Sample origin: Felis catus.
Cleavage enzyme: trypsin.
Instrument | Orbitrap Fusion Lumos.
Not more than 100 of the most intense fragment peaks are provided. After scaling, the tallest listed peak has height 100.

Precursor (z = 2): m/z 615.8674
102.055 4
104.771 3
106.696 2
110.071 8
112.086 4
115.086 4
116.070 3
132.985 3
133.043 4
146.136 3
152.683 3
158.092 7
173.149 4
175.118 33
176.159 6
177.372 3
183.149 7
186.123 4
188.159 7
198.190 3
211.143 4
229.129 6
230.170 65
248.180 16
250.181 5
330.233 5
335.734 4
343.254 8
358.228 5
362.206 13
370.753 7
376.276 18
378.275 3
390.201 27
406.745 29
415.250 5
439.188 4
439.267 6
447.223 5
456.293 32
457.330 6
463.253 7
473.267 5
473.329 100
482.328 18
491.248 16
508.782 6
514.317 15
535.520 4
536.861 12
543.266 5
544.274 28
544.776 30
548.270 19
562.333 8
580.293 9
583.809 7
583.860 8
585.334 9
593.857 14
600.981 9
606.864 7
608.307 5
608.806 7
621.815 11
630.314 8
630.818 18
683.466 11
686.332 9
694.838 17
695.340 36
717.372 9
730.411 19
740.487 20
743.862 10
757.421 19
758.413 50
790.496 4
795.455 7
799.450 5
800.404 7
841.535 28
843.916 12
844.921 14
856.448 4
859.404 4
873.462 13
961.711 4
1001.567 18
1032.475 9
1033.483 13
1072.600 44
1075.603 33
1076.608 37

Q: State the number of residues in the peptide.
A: The peptide is 7 residues long.

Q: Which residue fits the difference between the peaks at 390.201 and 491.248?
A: The spacing of 101.047 matches threonine (T), whose residue mass is 101.048.

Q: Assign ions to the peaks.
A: 376.276 (y1 +K(+229.16)), 473.329 (y2 +P), 683.466 (y4 +PL), 740.487 (y5 +G), 841.535 (y6 +T), 390.201 (b1 +(+229.16)-C(+57.02)), 491.248 (b2 +T), 548.270 (b3 +G), 758.413 (b5 +PL), 362.206 (a1), 463.253 (a2), 730.411 (a5), 606.864 (p-H2O 2+), 133.043 (Imm-C(cam)), 230.170 (cleaved tag)

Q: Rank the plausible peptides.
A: (+229.16)-C(+57.02)TGPLPK(+229.16)
Confidence: 95%